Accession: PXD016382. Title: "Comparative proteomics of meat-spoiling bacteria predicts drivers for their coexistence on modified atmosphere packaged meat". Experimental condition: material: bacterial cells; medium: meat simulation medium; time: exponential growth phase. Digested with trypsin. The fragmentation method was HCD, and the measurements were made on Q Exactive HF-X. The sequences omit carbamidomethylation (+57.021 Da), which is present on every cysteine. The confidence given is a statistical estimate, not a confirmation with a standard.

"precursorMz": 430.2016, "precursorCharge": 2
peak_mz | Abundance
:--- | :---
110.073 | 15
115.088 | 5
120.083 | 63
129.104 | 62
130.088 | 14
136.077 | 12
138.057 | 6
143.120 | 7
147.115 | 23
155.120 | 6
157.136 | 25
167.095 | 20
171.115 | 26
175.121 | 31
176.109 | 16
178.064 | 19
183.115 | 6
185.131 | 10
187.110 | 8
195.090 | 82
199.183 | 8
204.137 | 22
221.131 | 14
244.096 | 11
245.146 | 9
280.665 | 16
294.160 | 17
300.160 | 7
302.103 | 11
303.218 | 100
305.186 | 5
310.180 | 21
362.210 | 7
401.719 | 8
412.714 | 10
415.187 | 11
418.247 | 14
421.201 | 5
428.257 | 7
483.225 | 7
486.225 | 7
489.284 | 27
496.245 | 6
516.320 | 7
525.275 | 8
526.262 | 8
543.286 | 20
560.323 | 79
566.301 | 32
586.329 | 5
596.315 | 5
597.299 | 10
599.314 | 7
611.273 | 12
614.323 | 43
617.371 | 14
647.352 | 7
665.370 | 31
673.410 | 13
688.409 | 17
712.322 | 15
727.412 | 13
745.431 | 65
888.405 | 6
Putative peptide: FTDADYK, probability 0.90
Molecular formula: C39H54N8O14
Calculated mass: 858.3759 Da
Bonds covered: 5 of 6
Source protein: Foldase protein PrsA (prsA, A0AAW9K2S6)
Location: 124-130
Stretches of unproven order: A4-D5
Peak labels: y1 (147.115) | y2 (310.180) | y4 (496.245) | y5 (611.273) | y6 (712.322) | y1-H2O (129.104) | y1-NH3 (130.088) | a2 (221.131) | immonium F (120.083) | immonium Y (136.077)